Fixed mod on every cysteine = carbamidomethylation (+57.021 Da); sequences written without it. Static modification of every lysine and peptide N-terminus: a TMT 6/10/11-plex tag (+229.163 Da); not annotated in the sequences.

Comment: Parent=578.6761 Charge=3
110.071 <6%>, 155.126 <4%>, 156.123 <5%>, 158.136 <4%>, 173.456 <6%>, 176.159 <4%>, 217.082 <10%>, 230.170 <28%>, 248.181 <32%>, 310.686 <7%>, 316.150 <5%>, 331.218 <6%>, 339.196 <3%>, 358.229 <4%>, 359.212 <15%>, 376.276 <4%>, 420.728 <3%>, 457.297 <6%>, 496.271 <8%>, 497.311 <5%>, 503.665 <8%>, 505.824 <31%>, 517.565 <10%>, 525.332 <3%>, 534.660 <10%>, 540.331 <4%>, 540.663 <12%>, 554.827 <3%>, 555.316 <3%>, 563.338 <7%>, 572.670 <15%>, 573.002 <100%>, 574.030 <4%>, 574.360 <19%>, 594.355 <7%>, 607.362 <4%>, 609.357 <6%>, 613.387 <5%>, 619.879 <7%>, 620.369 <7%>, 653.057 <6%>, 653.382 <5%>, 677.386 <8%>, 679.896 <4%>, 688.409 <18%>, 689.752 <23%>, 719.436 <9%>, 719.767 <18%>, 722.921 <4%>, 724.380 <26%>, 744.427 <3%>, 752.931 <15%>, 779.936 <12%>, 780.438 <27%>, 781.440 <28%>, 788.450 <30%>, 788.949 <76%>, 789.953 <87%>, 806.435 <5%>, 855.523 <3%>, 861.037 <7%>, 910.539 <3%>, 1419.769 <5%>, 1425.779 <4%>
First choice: EHIDKYKN
Confidence in the match: high, 99%
Mods: only the fixed ones
Molecular formula: C70[13C]12H131N16[15N]3O21
Precursor error: -0.9 ppm
Matched intensity: 34%
Bonds covered: 5 of 7
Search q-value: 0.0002
Protein's organism: Homo sapiens
Order not shown by the fragments: Y6-N8
Fragment matches:
110.071  imm(H)
230.170  cleaved tag
331.218  a1
359.212  b1
496.271  b2
497.311  y4-NH3^2+
505.824  y4^2+
554.827  y5-NH3^2+
563.338  y5^2+
572.670  precursor-H2O^3+
573.002  precursor-NH3^3+
609.357  b3
619.879  y6^2+
653.382  y3
679.896  y7-NH3^2+
688.409  y7^2+
724.380  b4

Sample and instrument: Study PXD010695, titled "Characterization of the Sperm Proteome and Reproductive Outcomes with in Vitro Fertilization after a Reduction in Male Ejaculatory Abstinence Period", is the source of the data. Species sampled: Homo sapiens. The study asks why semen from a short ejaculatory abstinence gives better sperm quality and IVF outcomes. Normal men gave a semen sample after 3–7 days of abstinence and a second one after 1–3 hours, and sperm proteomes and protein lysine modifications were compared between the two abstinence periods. Conditions of this sample: material: sperm from semen; clinical group: normal. The sample was digested using trypsin. Precursors were fragmented using HCD; instrument: Orbitrap Fusion.